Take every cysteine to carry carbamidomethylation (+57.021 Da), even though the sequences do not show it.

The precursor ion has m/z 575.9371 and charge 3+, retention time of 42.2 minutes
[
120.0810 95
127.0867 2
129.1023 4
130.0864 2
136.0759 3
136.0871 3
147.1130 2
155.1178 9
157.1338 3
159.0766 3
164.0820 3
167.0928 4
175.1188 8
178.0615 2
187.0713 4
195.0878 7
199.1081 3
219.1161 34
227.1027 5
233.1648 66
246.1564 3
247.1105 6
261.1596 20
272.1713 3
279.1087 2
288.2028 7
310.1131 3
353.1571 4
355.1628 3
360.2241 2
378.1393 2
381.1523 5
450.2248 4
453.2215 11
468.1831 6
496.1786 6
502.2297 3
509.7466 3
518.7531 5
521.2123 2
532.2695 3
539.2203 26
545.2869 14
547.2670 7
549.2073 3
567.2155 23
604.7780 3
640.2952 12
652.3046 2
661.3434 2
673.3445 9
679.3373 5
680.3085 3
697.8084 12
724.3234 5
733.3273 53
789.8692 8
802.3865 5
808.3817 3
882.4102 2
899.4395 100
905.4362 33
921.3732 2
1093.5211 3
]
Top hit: FLADADGHPEQPAMAR, probability 99%
PTMs: none
Chemical formula: C74H112N22O24S
Calculated monoisotopic mass: 1724.7941 Da
Mass error: -2.7 ppm
Cleavages seen: 13 of 15
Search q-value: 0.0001
Precursor neutral mass: 1724.789 Da
Stretches of unproven order: P12-M14
Fragment assignments:
* 120.08 = F immonium
* 159.08 = int(AD-CO)
* 167.09 = int(GH-CO)
* 175.12 = y1
* 187.07 = int(AD)
* 195.09 = int(GH)
* 199.11 = int(PE-CO)
* 227.10 = int(PE)
* 233.16 = a2
* 246.16 = y2
* 261.16 = b2
* 310.11 = int(DGH)
* 355.16 = int(PEQ)
* 381.15 = int(ADGH)
* 450.22 = y8²⁺
* 509.75 = y9-H2O²⁺
* 518.75 = y9²⁺
* 545.29 = y5
* 547.27 = y10²⁺
* 604.78 = y11²⁺
* 640.30 = y12²⁺
* 673.34 = y6
* 697.81 = y13²⁺
* 724.32 = y14-H2O²⁺
* 733.33 = y14²⁺
* 789.87 = y15²⁺
* 802.39 = y7
* 882.41 = y8-NH3
* 899.44 = y8
* 1093.52 = y10

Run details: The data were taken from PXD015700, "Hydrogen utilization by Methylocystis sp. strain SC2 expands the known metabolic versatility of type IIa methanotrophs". The sample is from Methylocystis hydrogenophila. Conditions of this sample: strain: SC2; material: cells. Digestion was done with trypsin. Instrument for these spectra: Q Exactive.